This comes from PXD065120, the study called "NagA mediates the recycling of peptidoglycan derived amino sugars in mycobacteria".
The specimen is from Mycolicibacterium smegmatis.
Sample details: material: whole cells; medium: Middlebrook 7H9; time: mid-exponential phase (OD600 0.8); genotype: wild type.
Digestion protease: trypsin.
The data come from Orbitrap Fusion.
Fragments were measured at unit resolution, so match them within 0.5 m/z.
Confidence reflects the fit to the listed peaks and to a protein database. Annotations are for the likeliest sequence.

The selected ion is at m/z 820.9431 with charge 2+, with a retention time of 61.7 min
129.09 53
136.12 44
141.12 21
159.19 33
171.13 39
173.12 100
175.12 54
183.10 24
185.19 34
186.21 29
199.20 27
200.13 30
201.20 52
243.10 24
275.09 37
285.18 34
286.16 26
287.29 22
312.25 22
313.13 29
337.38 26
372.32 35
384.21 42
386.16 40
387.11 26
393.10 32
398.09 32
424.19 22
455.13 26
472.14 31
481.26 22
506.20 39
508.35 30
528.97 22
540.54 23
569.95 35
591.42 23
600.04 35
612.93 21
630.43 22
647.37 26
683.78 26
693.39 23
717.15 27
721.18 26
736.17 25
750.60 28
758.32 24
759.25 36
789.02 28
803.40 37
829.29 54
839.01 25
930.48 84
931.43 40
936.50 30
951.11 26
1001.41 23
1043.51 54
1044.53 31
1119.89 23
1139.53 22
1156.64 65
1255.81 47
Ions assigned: 175.12: y1 +R; 393.10: y3 +SM; 506.20: y4 +I; 758.32: y6 +HD; 829.29: y7 +A; 930.48: y8 +T; 1043.51: y9 +L; 1156.64: y10 +L; 1255.81: y11 +V; 721.18: y13^2 +GQ; 201.20: b2 +TV; 386.16: b4 +GQ; 1139.53: y10-NH3; 183.10: b2-H2O; 693.39: b7-H2O; 173.12: a2; 931.43: y8 iso1; 1044.53: y9 iso1
Peptide candidates:
1. TVGQVLLTAHDISMR	high, 99%
Molecular formula: C70H121N21O22S
Theoretical neutral mass: 1639.8716 Da
Precursor mass error: +0.0 ppm
Explained intensity: 38%
Cleavages seen: 10 of 14
Taxon: Mycolicibacterium smegmatis